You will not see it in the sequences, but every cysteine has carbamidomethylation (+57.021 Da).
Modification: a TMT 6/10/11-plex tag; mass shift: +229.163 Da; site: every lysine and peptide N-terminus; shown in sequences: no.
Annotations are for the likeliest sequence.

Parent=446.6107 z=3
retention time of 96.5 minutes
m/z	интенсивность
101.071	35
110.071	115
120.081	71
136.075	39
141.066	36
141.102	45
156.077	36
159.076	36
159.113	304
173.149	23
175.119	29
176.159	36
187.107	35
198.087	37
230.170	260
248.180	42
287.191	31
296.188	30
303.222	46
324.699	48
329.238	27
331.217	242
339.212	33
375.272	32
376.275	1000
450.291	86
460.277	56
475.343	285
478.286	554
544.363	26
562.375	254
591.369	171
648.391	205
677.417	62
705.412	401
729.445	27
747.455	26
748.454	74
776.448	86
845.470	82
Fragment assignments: 376.275 y1, 475.343 y2, 562.375 y3, 747.455 y6, 331.217 b1, 478.286 b2, 591.369 b3, 648.391 b4, 705.412 b5, 776.448 b6, 544.363 y3-H2O, 729.445 y6-H2O, 460.277 b2-H2O, 845.470 b7-H2O, 303.222 a1, 450.291 a2, 677.417 a5, 748.454 a6, 141.066 internal AS-H2O, 159.076 internal AS, 159.113 internal SV-CO, 187.107 internal SV, 120.081 immonium F, 230.170 cleaved tag
Interpretation: TFLGGASVK
Conf.: 0.99
PTMs: only the fixed ones; Molecular formula: C56[13C]8H106N12[15N]2O16; Theoretical neutral mass: 1336.8120 Da; Precursor mass error: -1.3 ppm; Matched intensity: 87%; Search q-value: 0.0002; Protein: Mesothelin (Msln, Q61468); Protein's organism: Mus musculus; Neutral mass: 1336.810 Da; Residues the ladder does not order: none

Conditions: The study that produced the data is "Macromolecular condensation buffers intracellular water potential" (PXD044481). Organism: Mus musculus. Conditions of this sample: material: primary lung fibroblasts; tmt channels: control, hypoosmotic, hyperosmotic, low temperature, high temperature (duplicates) mixed in one run. Protease for the digest: trypsin. Tandem mass spectra were obtained on Q Exactive by means of HCD fragmentation.